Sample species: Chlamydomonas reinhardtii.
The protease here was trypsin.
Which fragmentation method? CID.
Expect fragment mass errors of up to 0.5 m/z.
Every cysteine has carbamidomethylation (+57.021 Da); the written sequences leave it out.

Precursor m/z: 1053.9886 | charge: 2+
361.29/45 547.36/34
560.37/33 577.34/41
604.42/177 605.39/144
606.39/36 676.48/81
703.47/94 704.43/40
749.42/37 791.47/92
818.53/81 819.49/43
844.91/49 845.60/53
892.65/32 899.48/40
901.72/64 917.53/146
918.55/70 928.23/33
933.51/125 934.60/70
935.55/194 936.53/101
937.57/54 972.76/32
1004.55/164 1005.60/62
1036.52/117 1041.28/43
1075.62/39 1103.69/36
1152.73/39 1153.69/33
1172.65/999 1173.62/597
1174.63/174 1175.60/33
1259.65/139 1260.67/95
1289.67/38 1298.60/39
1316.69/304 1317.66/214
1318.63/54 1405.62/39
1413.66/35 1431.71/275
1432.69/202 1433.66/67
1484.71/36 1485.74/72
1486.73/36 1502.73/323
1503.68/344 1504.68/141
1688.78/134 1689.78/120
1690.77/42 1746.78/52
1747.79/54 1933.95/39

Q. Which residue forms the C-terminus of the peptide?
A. R, arginine.

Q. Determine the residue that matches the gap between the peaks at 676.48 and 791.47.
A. A residue mass of 115.03, that of aspartate (D), matches the observed gap of 114.99.

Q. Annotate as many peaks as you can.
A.
* 361.29 = y2
* 547.36 = y3
* 577.34 = a5
* 604.42 = y4
* 605.39 = b5
* 606.39 = b5 iso1
* 676.48 = b6
* 703.47 = y5
* 704.43 = y5 iso1
* 791.47 = b7
* 818.53 = y6
* 819.49 = y6 iso1
* 844.91 = y15^2
* 892.65 = y16-18^2
* 901.72 = y16^2
* 917.53 = b9-18
* 918.55 = b9-18 iso1
* 933.51 = y7
* 934.60 = y7 iso1
* 935.55 = b9
* 936.53 = b9 iso1
* 972.76 = y18^2
* 1004.55 = y8
* 1005.60 = y8 iso1
* 1103.69 = b11
* 1172.65 = y10
* 1173.62 = y10 iso1
* 1259.65 = y11
* 1260.67 = y11 iso1
* 1289.67 = b13
* 1298.60 = y12-18
* 1316.69 = y12
* 1317.66 = y12 iso1
* 1413.66 = y13-18
* 1431.71 = y13
* 1432.69 = y13 iso1
* 1484.71 = y14-18
* 1502.73 = y14
* 1503.68 = b15
* 1504.68 = b15 iso1
* 1688.78 = y15
* 1689.78 = y15 iso1
* 1746.78 = b17
* 1747.79 = b17 iso1

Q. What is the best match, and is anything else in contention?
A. {"YAALWADGSPAADDVGWWR": 0.99}